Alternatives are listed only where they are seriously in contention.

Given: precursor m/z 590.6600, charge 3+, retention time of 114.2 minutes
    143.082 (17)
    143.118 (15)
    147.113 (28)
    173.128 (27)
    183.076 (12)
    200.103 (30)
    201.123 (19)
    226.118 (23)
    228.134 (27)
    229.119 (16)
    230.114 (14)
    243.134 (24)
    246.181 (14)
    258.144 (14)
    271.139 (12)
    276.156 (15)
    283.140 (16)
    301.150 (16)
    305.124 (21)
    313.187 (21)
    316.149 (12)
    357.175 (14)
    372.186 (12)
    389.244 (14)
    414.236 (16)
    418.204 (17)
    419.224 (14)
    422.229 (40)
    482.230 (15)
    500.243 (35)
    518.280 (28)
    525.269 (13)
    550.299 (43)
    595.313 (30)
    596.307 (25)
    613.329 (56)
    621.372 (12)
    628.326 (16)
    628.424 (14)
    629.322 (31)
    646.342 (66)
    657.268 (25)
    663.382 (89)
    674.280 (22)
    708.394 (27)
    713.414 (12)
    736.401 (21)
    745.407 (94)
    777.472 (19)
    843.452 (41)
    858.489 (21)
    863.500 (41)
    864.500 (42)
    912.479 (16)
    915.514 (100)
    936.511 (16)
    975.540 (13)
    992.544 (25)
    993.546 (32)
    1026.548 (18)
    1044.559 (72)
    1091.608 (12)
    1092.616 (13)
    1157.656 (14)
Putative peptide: AQATQLLEGLVQELQ(+0.98)K (prob. 0.99)
Mods: deamidation on Q15 | Precursor error: +0.6 ppm | Matched intensity: 55% | Bond coverage: 14 of 15 | Protein's organism: Homo sapiens
Peak annotations: 147.113 y1+ | 183.076 b2-NH3+ | 200.103 b2+ | 228.134 internal VQ | 230.114 internal TQ | 243.134 internal LE | 258.144 y2-H2O+ | 271.139 b3+ | 276.156 y2+ | 283.140 internal QAT-H2O | 301.150 internal QAT | 357.175 internal VQE | 372.186 b4+ | 389.244 y3+ | 414.236 internal ATQL | 482.230 b5-H2O+ | 500.243 b5+ | 518.280 y4+ | 595.313 b6-H2O+ | 596.307 b6-NH3+ | 613.329 b6+ | 628.326 y5-H2O+ | 629.322 y5-NH3+ | 646.342 y5+ | 708.394 b7-H2O+ | 745.407 y6+ | 858.489 y7+ | 912.479 b9+ | 915.514 y8+ | 1026.548 y9-H2O+ | 1044.559 y9+ | 1157.656 y10+

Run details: The sample was prepared from Homo sapiens. Recorded for this sample: strain: NB4; material: cells; medium: RPMI-1640; method: label-free nanoLC-MS/MS, Q Exactive, Top10 HCD. The sample was digested using trypsin. Fragmentation = HCD.